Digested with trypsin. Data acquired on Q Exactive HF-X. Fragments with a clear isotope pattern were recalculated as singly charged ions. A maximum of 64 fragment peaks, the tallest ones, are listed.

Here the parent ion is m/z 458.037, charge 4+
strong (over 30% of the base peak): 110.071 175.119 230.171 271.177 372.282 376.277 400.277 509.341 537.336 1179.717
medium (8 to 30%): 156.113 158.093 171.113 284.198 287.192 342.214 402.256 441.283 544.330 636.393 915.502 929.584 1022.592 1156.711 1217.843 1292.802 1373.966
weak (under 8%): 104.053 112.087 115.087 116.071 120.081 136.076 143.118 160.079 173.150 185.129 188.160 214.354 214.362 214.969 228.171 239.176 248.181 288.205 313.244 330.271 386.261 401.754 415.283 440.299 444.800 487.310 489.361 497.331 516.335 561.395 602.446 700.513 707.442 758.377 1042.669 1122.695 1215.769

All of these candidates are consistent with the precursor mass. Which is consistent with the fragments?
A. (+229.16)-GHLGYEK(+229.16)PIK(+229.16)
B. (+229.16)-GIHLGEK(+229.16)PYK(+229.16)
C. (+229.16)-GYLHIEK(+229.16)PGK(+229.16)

Option: B; peptide: (+229.16)-GIHLGEK(+229.16)PYK(+229.16). Matched b and y ions per candidate: 5 for A, 10 for B and 2 for C.

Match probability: 0.99
Fragment assignments:
230.17: cleaved tag
110.07: immonium H
537.34: b3
400.28: b2
1179.72: y6
376.28: y1
372.28: a2
509.34: a3
636.39: y3
287.19: b1
171.11: int. LG
1292.80: y7
544.33: int. GEK(+229.16)
707.44: b5
136.08: immonium Y
497.33: y4++
143.12: int. LG-CO
487.31: int. EK(+229.16)
1122.70: y5